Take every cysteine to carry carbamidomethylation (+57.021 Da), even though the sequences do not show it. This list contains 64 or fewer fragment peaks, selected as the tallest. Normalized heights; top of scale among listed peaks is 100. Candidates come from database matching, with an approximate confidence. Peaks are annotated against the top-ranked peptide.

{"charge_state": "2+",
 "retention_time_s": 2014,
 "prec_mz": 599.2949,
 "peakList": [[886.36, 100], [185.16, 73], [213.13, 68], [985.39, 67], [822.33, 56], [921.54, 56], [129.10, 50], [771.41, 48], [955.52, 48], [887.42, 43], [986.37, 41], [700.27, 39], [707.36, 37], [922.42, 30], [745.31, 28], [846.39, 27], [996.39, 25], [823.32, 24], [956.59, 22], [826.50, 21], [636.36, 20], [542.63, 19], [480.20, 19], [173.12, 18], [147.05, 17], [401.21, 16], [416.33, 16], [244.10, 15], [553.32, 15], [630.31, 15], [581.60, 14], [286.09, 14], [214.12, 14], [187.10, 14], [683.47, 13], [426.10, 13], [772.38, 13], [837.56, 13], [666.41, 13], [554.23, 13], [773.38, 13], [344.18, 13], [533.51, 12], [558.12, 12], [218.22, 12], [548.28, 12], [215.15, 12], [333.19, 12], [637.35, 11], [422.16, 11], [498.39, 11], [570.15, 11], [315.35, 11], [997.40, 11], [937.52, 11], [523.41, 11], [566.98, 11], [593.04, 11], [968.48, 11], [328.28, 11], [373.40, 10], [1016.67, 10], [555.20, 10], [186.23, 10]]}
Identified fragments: 147.05 = y1 +K, 218.22 = y2 +A, 333.19 = y3 +D, 480.20 = y4 +M[Oxidation], 700.27 = y6 +GY, 771.41 = y7 +A, 886.36 = y8 +D, 985.39 = y9 +V, 213.13 = b2 +VL, 498.39 = b5 +VDA, 129.10 = y1-H2O, 185.16 = a2, 772.38 = y7 isotope, 887.42 = y8 isotope, 986.37 = y9 isotope
Interpretation: VLVDAGYM[Oxidation]DAK
ID confidence: confident, 99%
Modified residues: oxidation on M8 | Formula: C52H84N12O18S | Precursor mass error: +0.4 ppm | Explained intensity: 41% | Bond coverage: 8 of 10 | From protein: GDP-mannose 4,6 dehydratase 2 (MUR1, P93031) | Neutral mass: 1196.575 Da

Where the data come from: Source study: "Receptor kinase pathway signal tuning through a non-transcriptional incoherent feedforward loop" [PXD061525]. The sample under study is from Arabidopsis thaliana. Recorded for this sample: treatment: CLE45 peptide; material: roots; dose: 20 nM; time: 3 h treatment; extract: anti-GFP immunoprecipitate, gel lane 15-250 kDa. Digestion enzyme: trypsin. Acquisition instrument: Orbitrap Fusion. Low-resolution MS/MS; allow 0.5 m/z on fragment masses.